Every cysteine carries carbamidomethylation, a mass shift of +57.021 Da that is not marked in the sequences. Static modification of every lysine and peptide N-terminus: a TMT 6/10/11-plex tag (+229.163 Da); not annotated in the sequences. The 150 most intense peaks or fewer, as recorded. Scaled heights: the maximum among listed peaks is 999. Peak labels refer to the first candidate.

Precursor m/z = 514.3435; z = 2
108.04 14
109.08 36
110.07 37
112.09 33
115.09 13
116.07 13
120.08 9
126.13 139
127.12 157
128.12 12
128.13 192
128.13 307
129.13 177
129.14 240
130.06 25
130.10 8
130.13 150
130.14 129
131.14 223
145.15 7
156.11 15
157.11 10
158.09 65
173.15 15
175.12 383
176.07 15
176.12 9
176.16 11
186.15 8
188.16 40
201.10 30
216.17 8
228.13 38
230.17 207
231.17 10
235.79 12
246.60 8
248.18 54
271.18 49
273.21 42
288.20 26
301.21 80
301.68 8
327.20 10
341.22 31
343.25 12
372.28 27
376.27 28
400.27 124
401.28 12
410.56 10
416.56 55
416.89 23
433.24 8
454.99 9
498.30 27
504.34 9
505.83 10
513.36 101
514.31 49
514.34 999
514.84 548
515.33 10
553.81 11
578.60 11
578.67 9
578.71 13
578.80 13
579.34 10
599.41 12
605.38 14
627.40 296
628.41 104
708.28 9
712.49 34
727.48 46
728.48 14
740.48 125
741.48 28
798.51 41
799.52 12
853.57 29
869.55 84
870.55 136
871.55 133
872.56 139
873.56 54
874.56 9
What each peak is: 175.12 y1, 288.20 y2, 401.28 y3, 727.48 y6, 301.21 b1, 400.27 b2, 627.40 b4, 740.48 b5, 853.57 b6, 157.11 y1-H2O, 158.09 y1-NH3, 271.18 y2-NH3, 498.30 y4-NH3, 273.21 a1, 372.28 a2, 599.41 a4, 712.49 a5, 505.83 precursor-NH3²⁺, 514.34 precursor²⁺, 228.13 int LN, 327.20 int VLN, 341.22 int LNL, 112.09 immonium R-NH3, 230.17 whole tag, 126.13 reporter ion, 127.12 reporter ion, 128.12 reporter ion, 128.13 reporter ion, 128.13 reporter ion, 129.13 reporter ion, 129.14 reporter ion, 130.13 reporter ion, 130.14 reporter ion, 131.14 reporter ion, 176.12 y1 iso1, 231.17 whole tag iso1, 514.84 precursor²⁺ iso1, 628.41 b4 iso1, 728.48 y6 iso1, 741.48 b5 iso1
Sequence: AVLNLLR
Conf.: 85%
Calculated mass: 1026.6753 Da
Order not fixed by the main ion series: L3-N4

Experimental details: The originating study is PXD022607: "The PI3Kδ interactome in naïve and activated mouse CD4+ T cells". The sample derives from Mus musculus. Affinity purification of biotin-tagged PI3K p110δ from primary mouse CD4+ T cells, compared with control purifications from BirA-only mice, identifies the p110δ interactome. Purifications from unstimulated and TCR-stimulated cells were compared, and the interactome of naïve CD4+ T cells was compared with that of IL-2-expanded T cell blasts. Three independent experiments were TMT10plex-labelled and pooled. Conditions of this sample: material: CD4+ T cell blasts; extract: streptavidin affinity purification; mixed: p110δ-AviTag vs control pull-down, unstimulated vs TCR-stimulated. Protease for the digest: trypsin. Run on Q Exactive Plus, fragmented with HCD.